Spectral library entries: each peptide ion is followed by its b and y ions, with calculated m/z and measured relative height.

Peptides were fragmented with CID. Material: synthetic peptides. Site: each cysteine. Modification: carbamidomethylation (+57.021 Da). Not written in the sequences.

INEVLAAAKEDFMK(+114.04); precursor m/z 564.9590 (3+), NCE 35
228.1343 14 b2
261.1557 8 y1
270.1360 1 y3^2+
327.6494 2 y4^2+
357.1768 10 b3
455.7715 2 b9^2+
456.2453 19 b4
491.7368 25 y7^2+
520.2928 11 b10^2+
527.2553 64 y8^2+
539.2646 37 y3
569.3293 2 b5
577.8062 2 b11^2+
619.3159 71 y10^2+
640.3665 11 b6
651.3405 7 b12^2+
654.2916 4 y4
668.8501 58 y11^2+
711.4036 9 b7
716.8607 17 b13^2+
733.3714 100 y12^2+
782.4407 10 b8
783.3342 6 y5
790.3929 51 y13^2+
911.4291 6 y6
982.4662 6 y7
1053.5033 3 y8
1124.5405 2 y9

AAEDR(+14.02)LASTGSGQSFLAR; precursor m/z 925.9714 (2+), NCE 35
359.2401 1 y3
506.3085 2 y4
557.2678 3 b5
593.3406 3 y5
629.8047 1 b13^2+
670.3519 2 b6
673.3207 2 b14^2+
721.3992 1 y6
732.8995 100 y14^2+
741.3890 5 b7
778.4206 4 y7
790.4130 62 y15^2+
828.4210 3 b8
854.9343 2 y16^2+
865.4526 3 y8
890.4528 2 y17^2+
986.4902 2 b10
1023.5218 9 y10
1073.5222 4 b11
1110.5538 20 y11
1130.5437 2 b12
1181.5909 23 y12
1258.6022 5 b13
1294.6750 17 y13
1345.6343 3 b14
1464.7917 2 y14
1492.7026 3 b15
1605.7867 2 b16
1676.8239 9 b17

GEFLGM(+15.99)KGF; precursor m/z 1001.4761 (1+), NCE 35
334.1397 10 b3
351.2027 24 y3
447.2238 6 b4
498.2381 11 y4
504.2453 11 b5
555.2595 34 y5
651.2807 58 b6
668.3436 27 y6
779.3756 43 b7
815.4120 100 y7
836.3971 64 b8

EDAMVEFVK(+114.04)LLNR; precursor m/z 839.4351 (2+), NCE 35
289.1619 33 y2
316.1139 11 b3
402.2459 27 y3
428.7718 16 y6^2+
447.1544 9 b4
502.3060 3 y7^2+
515.3300 64 y4
546.2228 14 b5
566.8273 2 y8^2+
616.3615 5 y9^2+
638.8157 2 b10^2+
675.2654 14 b6
681.8818 9 y10^2+
695.3578 2 b11^2+
717.4003 25 y11^2+
752.3792 2 b12^2+
757.4679 100 y5
774.9138 4 y12^2+
822.3339 45 b7
856.5363 47 y6
921.4022 28 b8
1003.6047 64 y7
1132.6473 98 y8
1163.5402 18 b9
1231.7157 32 y9
1276.6241 12 b10
1362.7562 3 y10
1389.7083 32 b11
1503.7512 5 b12

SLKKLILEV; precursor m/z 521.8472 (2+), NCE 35
201.1234 9 b2
229.1603 13 b4^2+
247.1288 3 y2
329.2183 10 b3
357.7416 10 y6^2+
360.2129 3 y3
398.7864 49 b7^2+
421.7891 7 y7^2+
457.3133 4 b4
463.3077 100 b8^2+
473.2970 10 y4
478.3311 6 y8^2+
570.3973 3 b5
683.4814 9 b6
714.4760 13 y6
796.5655 18 b7
842.5710 10 y7
925.6081 7 b8

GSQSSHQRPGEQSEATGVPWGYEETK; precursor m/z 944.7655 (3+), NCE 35
505.2349 4 y8^2+
506.2457 2 y4
576.2631 2 b11^2+
583.2798 2 y10^2+
584.2423 2 b6
640.2924 4 b12^2+
669.3090 1 y5
683.8083 2 b13^2+
712.3009 4 b7
726.3304 6 y6
748.3297 10 b14^2+
783.8482 8 b15^2+
834.3721 12 b16^2+
841.3889 2 y15^2+
862.8828 22 b17^2+
868.4020 13 b8
912.4098 100 y7
982.9473 5 y18^2+
1009.4625 70 y8
1053.9830 4 b20^2+
1060.9978 8 y19^2+
1082.4938 4 b21^2+
1108.5310 5 y9
1125.0271 4 y20^2+
1151.5188 3 b11
1164.0254 3 b22^2+
1165.5524 11 y10
1193.5565 9 y21^2+
1228.5468 6 b23^2+
1237.0725 2 y22^2+
1266.6001 7 y11
1279.5774 1 b12
1280.5886 3 y23^2+
1293.0680 10 b24^2+
1337.6372 5 y12
1343.5918 2 b25^2+
1344.6179 1 y24^2+
1553.7118 1 y14
1823.8267 3 b18

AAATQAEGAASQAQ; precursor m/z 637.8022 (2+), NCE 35
214.1186 3 b3
218.1135 23 y2
315.1663 6 b4
346.1721 10 y3
433.2041 73 y4
443.2249 19 b5
504.2412 100 y5
514.2620 21 b6
575.2784 17 y6
632.2998 7 y7
643.3046 2 b7
700.3260 13 b8
761.3424 29 y8
771.3632 87 b9
832.3795 30 y9
842.4003 86 b10
929.4323 14 b11
960.4381 11 y10
1057.4908 37 b12
1061.4858 13 y11
1128.5280 42 b13

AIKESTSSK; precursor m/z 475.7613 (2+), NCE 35
147.1128 3 y1
185.1284 6 b2
234.1448 2 y2
313.2234 3 b3
321.1768 3 y3
383.7007 100 y7^2+
422.2245 4 y4
440.2427 19 y8^2+
442.2660 8 b4
509.2566 17 y5
529.2980 1 b5
630.3457 2 b6
638.2991 53 y6
717.3777 1 b7
766.3941 48 y7
804.4098 4 b8